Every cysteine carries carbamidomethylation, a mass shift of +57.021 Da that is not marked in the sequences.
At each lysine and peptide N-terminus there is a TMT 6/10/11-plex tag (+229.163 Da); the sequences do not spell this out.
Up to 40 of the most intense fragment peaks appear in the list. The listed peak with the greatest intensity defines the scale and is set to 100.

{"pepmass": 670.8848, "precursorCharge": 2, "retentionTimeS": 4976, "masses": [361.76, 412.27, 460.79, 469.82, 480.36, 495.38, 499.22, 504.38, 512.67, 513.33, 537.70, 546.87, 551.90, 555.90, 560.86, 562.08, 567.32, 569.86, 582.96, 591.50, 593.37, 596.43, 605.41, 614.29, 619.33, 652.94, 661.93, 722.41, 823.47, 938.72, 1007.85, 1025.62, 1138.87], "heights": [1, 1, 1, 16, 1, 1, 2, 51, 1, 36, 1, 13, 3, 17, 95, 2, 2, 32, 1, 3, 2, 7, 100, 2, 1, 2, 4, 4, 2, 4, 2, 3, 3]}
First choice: LHLETDSLAL
P(correct): 0.99
Close rivals: none
Elemental formula: C57[13C]4H102N13[15N]O19
Matched intensity: 50%
Cleavages seen: 7 of 9
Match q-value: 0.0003
Measured neutral mass: 1339.755 Da
Specificity: one end was not made by the enzyme
Fragment matches: 593.37: b3 +LHL, 722.41: b4 +E, 823.47: b5 +T, 938.72: b6 +D, 469.82: b6 2+, 1025.62: b7 +S, 513.33: b7 2+, 1138.87: b8 +L, 569.86: b8 2+, 605.41: b9 2+ +A, 661.93: parent-H2O 2+

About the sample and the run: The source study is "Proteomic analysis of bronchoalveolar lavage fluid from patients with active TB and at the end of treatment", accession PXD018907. The sample is from Homo sapiens. Sample conditions: material: bronchoalveolar lavage fluid supernatant; mixed groups: active TB pretreatment and end of treatment in one TMT set; extract: albumin and IgG depleted, C18 StageTip fractionated peptides; fraction: fraction 3. The peptides result from digestion with trypsin. Tandem mass spectra were obtained on Orbitrap Fusion Lumos by means of CID fragmentation. The fragment scans are low resolution (about ±0.5 m/z).